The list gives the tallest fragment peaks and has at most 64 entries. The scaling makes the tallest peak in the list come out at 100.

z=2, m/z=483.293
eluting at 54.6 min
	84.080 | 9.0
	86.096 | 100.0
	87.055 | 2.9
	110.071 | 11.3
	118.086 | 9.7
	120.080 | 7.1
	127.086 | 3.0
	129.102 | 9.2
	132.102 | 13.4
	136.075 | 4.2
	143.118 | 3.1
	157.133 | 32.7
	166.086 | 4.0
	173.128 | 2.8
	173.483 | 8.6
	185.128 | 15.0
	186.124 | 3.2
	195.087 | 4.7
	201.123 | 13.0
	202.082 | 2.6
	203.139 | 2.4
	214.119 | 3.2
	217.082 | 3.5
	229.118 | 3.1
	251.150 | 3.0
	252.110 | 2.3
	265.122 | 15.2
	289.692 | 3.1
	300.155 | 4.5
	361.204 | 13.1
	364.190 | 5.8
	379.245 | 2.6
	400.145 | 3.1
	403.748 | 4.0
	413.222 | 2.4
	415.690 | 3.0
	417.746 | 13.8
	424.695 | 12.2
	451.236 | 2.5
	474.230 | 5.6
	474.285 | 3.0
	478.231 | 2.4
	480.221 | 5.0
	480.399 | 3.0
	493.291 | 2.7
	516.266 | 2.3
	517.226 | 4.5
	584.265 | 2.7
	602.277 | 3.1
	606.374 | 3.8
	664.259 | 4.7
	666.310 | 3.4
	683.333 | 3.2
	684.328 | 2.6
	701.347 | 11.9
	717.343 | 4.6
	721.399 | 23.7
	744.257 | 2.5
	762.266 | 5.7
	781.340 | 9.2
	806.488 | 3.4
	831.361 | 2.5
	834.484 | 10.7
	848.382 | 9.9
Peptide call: KLHGGIDIL [fair] / HKINLDLI [speculative]
More than one peptide fits the precursor and some of the fragments.
Observed mass: 964.571 Da
Annotated peaks (first sequence): 132.102 y1 | 379.245 b3 | 493.291 b5 | 606.374 b6 | 721.399 b7 | 361.204 b7^2 | 834.484 b8 | 417.746 b8^2 | 806.488 a8 | 474.285 p-H2O^2 | 252.110 internal-HGG | 84.080 K-NH3 immonium | 86.096 L/I immonium | 110.071 H immonium
Probably co-isolated: ALDTSNVM(+15.99)V/2 at m/z 483.23, with 118.086 y1 | 185.128 b2 | 265.122 y2 | 300.155 b3 | 364.190 y3 | 478.231 y4 | 602.277 b6 | 666.310 y6 | 701.347 b7 | 781.340 y7 | 848.382 b8

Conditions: The analysed material came from Homo sapiens. Conditions of this sample: run type: fraction series; strain: SK-N-MC expressing HLA-A*02:01; material: cells; health: Ewing sarcoma; treatment: interferon gamma; dose: 100 IU/mL; time: 24 h; extract: HLA class I peptides (bb7.2 immunoprecipitation); fraction: 3. Protease treatment was omitted before the peptides were measured. The measurements used Orbitrap Fusion as the mass spectrometer and HCD for fragmentation.